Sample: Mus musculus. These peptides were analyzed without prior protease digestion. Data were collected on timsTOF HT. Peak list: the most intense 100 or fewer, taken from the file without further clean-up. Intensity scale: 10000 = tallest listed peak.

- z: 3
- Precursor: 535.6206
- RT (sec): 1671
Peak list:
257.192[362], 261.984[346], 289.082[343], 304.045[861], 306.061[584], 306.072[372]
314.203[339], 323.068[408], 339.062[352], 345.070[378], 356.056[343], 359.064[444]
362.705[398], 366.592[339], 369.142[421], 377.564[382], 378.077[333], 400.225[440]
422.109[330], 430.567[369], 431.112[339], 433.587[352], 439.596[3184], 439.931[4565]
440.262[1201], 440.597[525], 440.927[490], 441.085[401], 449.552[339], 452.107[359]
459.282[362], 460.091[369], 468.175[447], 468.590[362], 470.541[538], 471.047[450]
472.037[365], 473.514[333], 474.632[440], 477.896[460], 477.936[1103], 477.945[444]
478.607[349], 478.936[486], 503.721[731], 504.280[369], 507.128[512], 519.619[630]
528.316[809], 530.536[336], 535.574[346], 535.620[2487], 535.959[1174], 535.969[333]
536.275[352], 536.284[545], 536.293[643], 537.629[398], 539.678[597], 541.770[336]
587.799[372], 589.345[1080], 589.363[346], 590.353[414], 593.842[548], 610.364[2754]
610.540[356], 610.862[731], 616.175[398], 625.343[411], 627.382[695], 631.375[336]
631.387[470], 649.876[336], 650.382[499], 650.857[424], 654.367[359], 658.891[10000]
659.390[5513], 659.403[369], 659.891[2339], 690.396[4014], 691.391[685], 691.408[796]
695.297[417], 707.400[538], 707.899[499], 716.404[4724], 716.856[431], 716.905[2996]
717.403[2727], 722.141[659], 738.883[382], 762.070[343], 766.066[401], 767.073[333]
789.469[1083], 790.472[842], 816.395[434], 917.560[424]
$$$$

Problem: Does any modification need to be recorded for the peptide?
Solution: Yes. Reportable: acetylation on the N-terminus.

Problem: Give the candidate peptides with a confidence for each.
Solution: (ac)-MDPSSKKVTGRLML (very strong, 99%)

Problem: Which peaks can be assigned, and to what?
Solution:
289.08  b2
439.60  y12+++
439.93  y12+++ isotope
440.26  y12+++ 2nd isotope
440.60  y12+++ 3rd isotope
459.28  y8++
477.94  y13+++
528.32  internal PSSKK
535.62  precursor+++
535.96  precursor+++ isotope
589.35  y5
590.35  y5 isotope
610.36  y11++
610.86  y11++ isotope
627.38  internal PSSKKV
649.88  y12-H2O++
650.38  y12-NH3++
658.89  y12++
659.39  y12++ isotope
659.89  y12++ 2nd isotope
690.40  y6
707.40  y13-H2O++
707.90  y13-H2O++ isotope
716.40  y13++
716.91  y13++ isotope
717.40  y13++ 2nd isotope
789.47  y7
790.47  y7 isotope
816.40  b7
917.56  y8